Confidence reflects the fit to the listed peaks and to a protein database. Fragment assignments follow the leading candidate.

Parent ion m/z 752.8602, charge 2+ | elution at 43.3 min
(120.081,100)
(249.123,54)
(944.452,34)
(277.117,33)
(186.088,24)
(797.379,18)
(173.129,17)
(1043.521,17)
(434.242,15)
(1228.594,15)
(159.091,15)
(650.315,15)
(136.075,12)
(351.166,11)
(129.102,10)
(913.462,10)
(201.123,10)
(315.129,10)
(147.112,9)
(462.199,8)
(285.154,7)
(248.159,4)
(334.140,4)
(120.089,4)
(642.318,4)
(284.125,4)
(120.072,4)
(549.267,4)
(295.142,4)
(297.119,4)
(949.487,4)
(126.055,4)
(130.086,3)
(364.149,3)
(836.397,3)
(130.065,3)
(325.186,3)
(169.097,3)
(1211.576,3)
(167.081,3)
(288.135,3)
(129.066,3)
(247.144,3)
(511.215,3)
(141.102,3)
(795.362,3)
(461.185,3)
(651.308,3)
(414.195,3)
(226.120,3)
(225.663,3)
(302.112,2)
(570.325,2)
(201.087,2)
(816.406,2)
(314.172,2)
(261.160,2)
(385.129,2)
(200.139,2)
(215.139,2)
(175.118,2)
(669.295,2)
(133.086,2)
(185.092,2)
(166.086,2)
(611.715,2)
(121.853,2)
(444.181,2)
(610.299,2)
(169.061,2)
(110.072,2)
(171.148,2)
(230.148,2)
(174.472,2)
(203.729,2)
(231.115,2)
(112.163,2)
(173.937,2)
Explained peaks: 120.081 is immonium F | 129.102 is y1-H2O | 130.086 is y1-NH3 | 147.112 is y1 | 159.091 is immonium W | 186.088 is internal GQ | 230.148 is y2-H2O | 247.144 is internal VF | 248.159 is y2 | 249.123 is a2 | 277.117 is b2 | 285.154 is internal GQV | 288.135 is internal WT | 295.142 is internal FF | 297.119 is internal EGQ-H2O | 302.112 is internal DW | 315.129 is internal EGQ | 334.140 is b3 | 364.149 is internal FTD | 414.195 is internal EGQV | 434.242 is y3 | 444.181 is b4-H2O | 462.199 is b4 | 511.215 is internal FFTD | 549.267 is y4 | 650.315 is y5 | 797.379 is y6 | 944.452 is y7 | 1043.521 is y8 | 1211.576 is y10-NH3 | 1228.594 is y10
Ranking:
* FEGQVFFTDWTK [99%]
PTMs: none
Elemental formula: C73H97N15O20
Theoretical neutral mass: 1503.7034 Da
Error: +1.6 ppm
Organism: Homo sapiens
Neutral mass: 1503.706 Da

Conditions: Sample origin: Homo sapiens. Recorded for this sample: material: urine; clinical group: healthy; extract: protein fraction (ultrafiltration retentate, digested); fraction: fraction 3-5; method: LC-MS/MS, Q Exactive. Fragmented by HCD.